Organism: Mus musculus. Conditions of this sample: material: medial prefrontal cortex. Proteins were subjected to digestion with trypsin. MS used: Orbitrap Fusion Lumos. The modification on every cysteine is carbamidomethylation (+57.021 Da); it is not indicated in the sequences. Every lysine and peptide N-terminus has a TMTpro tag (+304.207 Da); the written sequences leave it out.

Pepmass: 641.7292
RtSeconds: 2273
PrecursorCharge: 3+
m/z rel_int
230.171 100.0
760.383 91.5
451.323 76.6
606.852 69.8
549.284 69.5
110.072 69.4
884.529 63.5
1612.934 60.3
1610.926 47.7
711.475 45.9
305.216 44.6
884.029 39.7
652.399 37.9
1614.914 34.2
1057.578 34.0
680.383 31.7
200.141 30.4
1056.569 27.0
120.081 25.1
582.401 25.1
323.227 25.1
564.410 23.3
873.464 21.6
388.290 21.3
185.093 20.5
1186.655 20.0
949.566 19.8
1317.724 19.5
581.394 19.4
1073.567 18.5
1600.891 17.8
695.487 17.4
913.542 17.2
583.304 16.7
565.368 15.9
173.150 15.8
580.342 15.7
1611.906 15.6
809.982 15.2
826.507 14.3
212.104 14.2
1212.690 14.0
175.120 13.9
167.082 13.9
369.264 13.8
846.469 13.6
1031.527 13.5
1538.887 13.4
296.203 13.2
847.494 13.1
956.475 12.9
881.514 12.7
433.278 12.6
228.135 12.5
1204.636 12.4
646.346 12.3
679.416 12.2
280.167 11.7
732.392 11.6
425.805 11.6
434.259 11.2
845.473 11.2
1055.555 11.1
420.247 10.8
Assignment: KLCSDFLK
How sure: 99%
Modified residues: only the fixed ones
Theoretical neutral mass: 1922.1481 Da
Explained intensity: 26%
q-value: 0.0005
Observed mass: 1922.166 Da
Fragment ions:
451.323 → y1
606.852 → b5++
711.475 → y3
305.216 → intact tag
680.383 → b6++
120.081 → imm(F)
564.410 → y2
1186.655 → y7
1073.567 → y6
913.542 → y5
826.507 → y4
1212.690 → b5
369.264 → b1++
425.805 → b2++
1055.555 → y6-H2O
Looks chimeric with: EDPNLVPSISNK, charge 3, m/z 641.04; its peaks: b2 549.284, y2 565.368, y3 652.399, b4 760.383, b5 873.464, y6 949.566